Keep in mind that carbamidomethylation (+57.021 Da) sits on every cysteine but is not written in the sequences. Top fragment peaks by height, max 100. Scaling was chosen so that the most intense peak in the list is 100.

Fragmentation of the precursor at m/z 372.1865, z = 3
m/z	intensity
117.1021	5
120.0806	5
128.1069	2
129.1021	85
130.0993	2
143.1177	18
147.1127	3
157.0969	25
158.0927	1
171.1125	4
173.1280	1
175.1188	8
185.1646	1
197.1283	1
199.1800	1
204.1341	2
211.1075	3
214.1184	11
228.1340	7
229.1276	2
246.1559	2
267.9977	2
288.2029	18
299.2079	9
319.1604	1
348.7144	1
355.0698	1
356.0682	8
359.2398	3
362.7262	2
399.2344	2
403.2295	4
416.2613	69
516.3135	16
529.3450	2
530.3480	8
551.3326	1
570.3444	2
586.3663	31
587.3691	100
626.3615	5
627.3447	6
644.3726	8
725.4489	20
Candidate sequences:
1. KDEYFLDGK (confidence 0.85)
Mods: none
Molecular formula: C51H75N11O17
Precursor error: +3.1 ppm
Share of listed intensity explained: 19%
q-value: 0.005
Observed mass: 1113.538 Da
Interpreted peaks: 129.1021 y1-H2O; 120.0806 imm F; 147.1127 y1; 204.1341 y2; 319.1604 y3

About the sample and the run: The specimen is from Nicotiana benthamiana. Experimental condition: material: leaf nuclear fractions and isolated Cajal bodies; extract: fluorescence-activated sorted nuclei and particles, crosslink reversed; method: label-free, Orbitrap Exploris 480, top20 HCD; pooled peak list. Protease used: trypsin. The peak lists were processed by MaxQuant, which moves fragments of known charge to their 1+ m/z.